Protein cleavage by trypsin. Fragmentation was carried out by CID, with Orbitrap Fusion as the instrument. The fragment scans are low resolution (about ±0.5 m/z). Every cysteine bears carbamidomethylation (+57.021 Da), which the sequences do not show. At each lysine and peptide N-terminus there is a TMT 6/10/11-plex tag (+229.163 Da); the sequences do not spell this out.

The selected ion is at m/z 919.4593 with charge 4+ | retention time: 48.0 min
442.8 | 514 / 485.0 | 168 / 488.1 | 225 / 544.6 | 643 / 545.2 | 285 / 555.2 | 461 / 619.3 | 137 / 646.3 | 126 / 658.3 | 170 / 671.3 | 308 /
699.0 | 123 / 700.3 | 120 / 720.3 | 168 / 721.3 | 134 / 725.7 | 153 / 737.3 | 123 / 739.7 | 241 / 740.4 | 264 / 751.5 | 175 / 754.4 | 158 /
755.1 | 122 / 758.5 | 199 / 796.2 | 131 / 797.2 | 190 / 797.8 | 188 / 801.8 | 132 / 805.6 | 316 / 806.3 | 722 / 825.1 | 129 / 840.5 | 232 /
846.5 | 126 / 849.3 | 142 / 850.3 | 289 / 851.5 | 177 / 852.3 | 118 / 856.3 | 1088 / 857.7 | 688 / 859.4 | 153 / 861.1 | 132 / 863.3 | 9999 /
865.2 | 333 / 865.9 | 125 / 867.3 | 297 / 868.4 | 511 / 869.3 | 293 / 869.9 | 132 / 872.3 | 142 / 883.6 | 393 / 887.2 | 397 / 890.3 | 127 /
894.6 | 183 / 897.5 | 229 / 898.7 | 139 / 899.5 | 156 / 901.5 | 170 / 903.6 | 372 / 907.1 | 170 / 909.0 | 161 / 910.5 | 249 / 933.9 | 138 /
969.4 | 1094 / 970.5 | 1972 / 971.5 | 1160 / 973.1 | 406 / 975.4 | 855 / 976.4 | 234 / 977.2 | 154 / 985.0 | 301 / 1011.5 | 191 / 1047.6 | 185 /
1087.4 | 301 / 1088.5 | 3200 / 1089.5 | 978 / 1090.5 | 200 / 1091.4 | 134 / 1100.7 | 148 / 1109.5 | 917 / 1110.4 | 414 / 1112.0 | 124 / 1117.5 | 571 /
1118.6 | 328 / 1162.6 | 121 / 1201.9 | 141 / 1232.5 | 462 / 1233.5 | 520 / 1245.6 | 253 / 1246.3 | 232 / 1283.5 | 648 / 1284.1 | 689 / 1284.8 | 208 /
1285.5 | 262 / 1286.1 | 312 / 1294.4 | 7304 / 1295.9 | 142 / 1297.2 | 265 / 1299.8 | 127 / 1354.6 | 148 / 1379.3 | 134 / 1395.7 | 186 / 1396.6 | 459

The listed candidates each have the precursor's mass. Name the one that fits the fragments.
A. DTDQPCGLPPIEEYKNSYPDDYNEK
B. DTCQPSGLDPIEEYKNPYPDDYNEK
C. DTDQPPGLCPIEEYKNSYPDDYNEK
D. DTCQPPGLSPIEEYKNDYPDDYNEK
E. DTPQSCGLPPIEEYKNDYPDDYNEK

Answer: E
Matched b and y ion counts: 10 for A, 14 for B, 11 for C, 14 for D and 19 for E.

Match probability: 0.99
Ions assigned:
m/z 671.3: b4
m/z 740.4: b5-H2O
m/z 863.3: y17(3+)
m/z 897.5: y5
m/z 975.4: b7
m/z 976.4: b7 M+1
m/z 1088.5: b8
m/z 1089.5: b8 M+1
m/z 1109.5: y7
m/z 1110.4: y7 M+1
m/z 1245.6: y16(2+)
m/z 1294.4: y17(2+)